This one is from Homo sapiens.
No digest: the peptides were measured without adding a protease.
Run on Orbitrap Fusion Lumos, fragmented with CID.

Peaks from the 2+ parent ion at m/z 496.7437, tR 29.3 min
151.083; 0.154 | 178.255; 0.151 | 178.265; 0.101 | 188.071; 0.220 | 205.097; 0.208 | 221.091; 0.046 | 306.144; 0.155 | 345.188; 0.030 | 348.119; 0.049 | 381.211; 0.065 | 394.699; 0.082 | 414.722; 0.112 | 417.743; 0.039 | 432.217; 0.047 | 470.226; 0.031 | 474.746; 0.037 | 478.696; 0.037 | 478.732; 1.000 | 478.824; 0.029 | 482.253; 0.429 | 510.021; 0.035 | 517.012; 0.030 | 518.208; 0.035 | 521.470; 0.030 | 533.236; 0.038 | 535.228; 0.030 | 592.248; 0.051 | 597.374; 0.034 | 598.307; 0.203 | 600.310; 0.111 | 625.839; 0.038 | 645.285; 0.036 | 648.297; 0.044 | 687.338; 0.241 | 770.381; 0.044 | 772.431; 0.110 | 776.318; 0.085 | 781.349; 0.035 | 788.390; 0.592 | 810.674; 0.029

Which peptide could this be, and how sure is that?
{"STRSPASTW": "near certain"}

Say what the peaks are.
205.097,y_1
306.144,y_2
345.188,b_3
394.699,b_8++
432.217,b_4
600.310,b_6
648.297,y_6
687.338,b_7
770.381,b_8-H2O
788.390,b_8

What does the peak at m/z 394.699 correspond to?
m/z 394.699 corresponds to b_8++, i.e. the first 8 residues (STRSPAST), charge 2+.

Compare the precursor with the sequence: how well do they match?
The m/z calculates to 496.7434, so the error is +0.5 ppm.

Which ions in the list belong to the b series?
b3, b4, b6, b7 and b8.

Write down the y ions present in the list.
y1, y2 and y6.